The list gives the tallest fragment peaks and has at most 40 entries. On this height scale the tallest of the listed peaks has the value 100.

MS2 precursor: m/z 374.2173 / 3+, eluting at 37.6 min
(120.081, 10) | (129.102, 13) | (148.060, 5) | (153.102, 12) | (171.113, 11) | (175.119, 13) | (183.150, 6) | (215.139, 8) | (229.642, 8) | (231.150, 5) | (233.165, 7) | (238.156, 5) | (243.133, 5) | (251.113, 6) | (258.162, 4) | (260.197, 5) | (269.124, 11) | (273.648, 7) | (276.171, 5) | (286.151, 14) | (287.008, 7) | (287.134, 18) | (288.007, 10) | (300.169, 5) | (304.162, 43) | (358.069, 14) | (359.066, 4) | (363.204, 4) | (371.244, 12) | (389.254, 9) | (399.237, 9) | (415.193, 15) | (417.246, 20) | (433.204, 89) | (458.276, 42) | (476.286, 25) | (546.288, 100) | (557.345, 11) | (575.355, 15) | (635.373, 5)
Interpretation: KFLSVLERQ[Deamidated] [secure, 99%]
Chemical formula: C51H85N13O15
Theoretical neutral mass: 1119.6288 Da
Mass error: +1.1 ppm
Explained intensity: 73%
Backbone bonds with an ion: 7 of 8
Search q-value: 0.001
Protein's organism: Homo sapiens
Neutral mass: 1119.630 Da
Order not shown by the fragments: K1-F2
Peak labels: imm(F) at 120.08, y(1) at 148.06, internal-LE-28 at 215.14, b(4)-18^2 at 229.64, internal-LE at 243.13, b(2)-18 at 258.16, y(4)^2 at 273.65, b(2) at 276.17, y(2)-18 at 286.15, y(2)-17 at 287.13, y(2) at 304.16, b(3)-18 at 371.24, b(3) at 389.25, internal-LER at 399.24, y(3)-18 at 415.19, y(3) at 433.20, b(4)-18 at 458.28, b(4) at 476.29, y(4) at 546.29, b(5)-18 at 557.35, b(5) at 575.36

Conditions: The study covers Homo sapiens and Mus musculus. Experimental condition: material: cerebrospinal fluid extracellular vesicles; extract: phosphatidylserine affinity capture (MagCapture), in-gel digestion. Digestion was done with trypsin. Measured on Q Exactive HF (HCD).